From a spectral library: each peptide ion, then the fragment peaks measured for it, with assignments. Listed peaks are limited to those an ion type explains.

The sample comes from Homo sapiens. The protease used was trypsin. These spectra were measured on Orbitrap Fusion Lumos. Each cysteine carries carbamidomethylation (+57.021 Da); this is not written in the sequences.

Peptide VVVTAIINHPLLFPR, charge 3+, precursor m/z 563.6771
171.1486:999 a2
742.4594:956 y6
199.1434:607 b2
1106.6488:387 y9
696.4092:368 y12 2+
993.5606:313 y8
746.4482:295 y13 2+ M+1
183.1485:290 int PL-CO
879.5159:255 y7
645.8869:239 y11 2+
745.9445:199 y13 2+
553.8282:175 y9 2+
385.2430:144 int VTAI
272.1706:135 y2
175.1181:124 y1
268.1655:107 int TAI-H2O
365.1933:98 int INH
201.1228:98 int VT
497.2851:97 y8 2+
419.2436:97 y3
610.8641:90 y10 2+ M+1
211.1441:90 int PL
610.3646:88 y10 2+
286.1752:85 int TAI
736.9285:79 y13-H2O 2+
173.0924:73 int TA
532.3167:68 y4
Confidence: very high

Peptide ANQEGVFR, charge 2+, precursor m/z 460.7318
478.2771:999 y4
735.3760:714 y6
607.3201:580 y5
322.1868:471 y2
175.1185:379 y1
359.1878:245 y6-H2O 2+
718.3575:214 y6-NH3
186.0865:213 b2
101.0706:207 imm(Q)
169.0602:200 b2-NH3
421.2582:123 y3
120.0805:106 imm(F)
158.0918:88 a2
589.3076:82 y5-H2O
297.1195:78 b3-NH3
286.1398:75 int EGV
305.1601:74 y2-NH3
Confidence: very high

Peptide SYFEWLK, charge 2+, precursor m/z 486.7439
223.1072:999 a2
722.3862:432 y5
463.1971:168 int FEW
159.0913:152 imm(W)
136.0752:145 imm(Y)
446.2756:131 y3
260.1965:111 y2
575.3179:107 y4
120.0804:104 imm(F)
147.1123:92 y1
277.1177:79 int FE
251.1023:75 b2
129.1018:73 y1-H2O
130.0859:46 y1-NH3
272.1758:39 int WL-CO
283.1436:34 int YF-CO
557.3087:33 y4-H2O
300.1701:27 int WL
885.4484:22 y6
249.1237:18 int FE-CO
316.1273:16 int EW
242.1860:12 y2-H2O
440.1774:12 int YFE
311.1384:11 int YF
Confidence: very high

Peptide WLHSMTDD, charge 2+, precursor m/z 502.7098
134.0439:999 y1
249.0710:769 y2
159.0907:585 imm(W)
437.2296:406 b3
110.0704:400 imm(H)
231.0604:244 y2-H2O
871.3790:216 b7
524.2620:197 b4
272.1751:193 a2
637.2974:168 b5-H2O
655.3032:167 b5
738.3448:167 b6-H2O
756.3535:127 b6
506.2515:122 b4-H2O
116.0334:119 y1-H2O
350.1190:97 y3
Confidence: very high

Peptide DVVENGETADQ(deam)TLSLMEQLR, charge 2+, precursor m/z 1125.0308
215.1016:999 b2
1334.6753:891 y11
1405.7263:797 y12
876.4604:769 y7
187.1074:641 a2
1090.5858:564 y9
545.3046:505 y4
676.3425:491 y5
1219.6489:475 y10
990.5518:447 y8 M+1
989.5461:431 y8
1692.7867:418 y15
314.1717:354 b3
416.2617:330 y3
Confidence: high

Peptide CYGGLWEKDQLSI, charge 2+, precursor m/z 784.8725
296.1058:999 a2
219.1331:238 y2
381.1231:200 b3
438.1470:189 b4
703.3911:184 y6
324.0996:163 b2
201.1225:156 y2-H2O
136.0759:143 imm(Y)
133.0423:129 a1
1237.5072:128 b10
159.0909:123 imm(W)
1018.5259:115 y8
Confidence: very high